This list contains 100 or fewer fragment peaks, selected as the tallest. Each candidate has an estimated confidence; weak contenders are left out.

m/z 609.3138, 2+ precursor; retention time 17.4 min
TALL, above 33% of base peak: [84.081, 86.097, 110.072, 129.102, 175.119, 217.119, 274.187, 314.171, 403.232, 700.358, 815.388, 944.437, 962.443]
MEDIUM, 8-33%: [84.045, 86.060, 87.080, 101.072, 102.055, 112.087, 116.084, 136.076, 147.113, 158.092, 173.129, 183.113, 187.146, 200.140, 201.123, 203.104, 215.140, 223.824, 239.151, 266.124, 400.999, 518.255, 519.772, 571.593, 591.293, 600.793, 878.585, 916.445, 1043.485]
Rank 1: VRDLTDDEVR
Certainty: 99%
Modifications: none
Theoretical neutral mass: 1216.6048 Da
Mass error: +6.8 ppm
Share of listed intensity explained: 54%
Bond coverage: 5 of 9
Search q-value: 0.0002
From protein: Small ribosomal subunit protein uS13 (rpsM, B0MGW1)
Peak labels:
y1 175.12
y2 274.19
y3 403.23
y4 518.26
y8 962.44
b6 700.36
b7 815.39
b8 944.44
b9 1043.49
y1-NH3 158.09
b2-NH3 239.15
precursor-NH3^2 600.79
internal LT-CO 187.15
internal LT 215.14
Imm-E-H2O 84.05
Imm-L/I 86.10
Imm-E 102.06
Imm-R-NH3 112.09

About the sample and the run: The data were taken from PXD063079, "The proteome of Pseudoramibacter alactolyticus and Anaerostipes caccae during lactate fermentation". Species listed for the study: Anaerostipes caccae and Pseudoramibacter alactolyticus. Sample conditions: material: cells; time: mid-exponential phase. Protein digestion was performed with trypsin. Mass spectrometer Q Exactive, fragmentation HCD.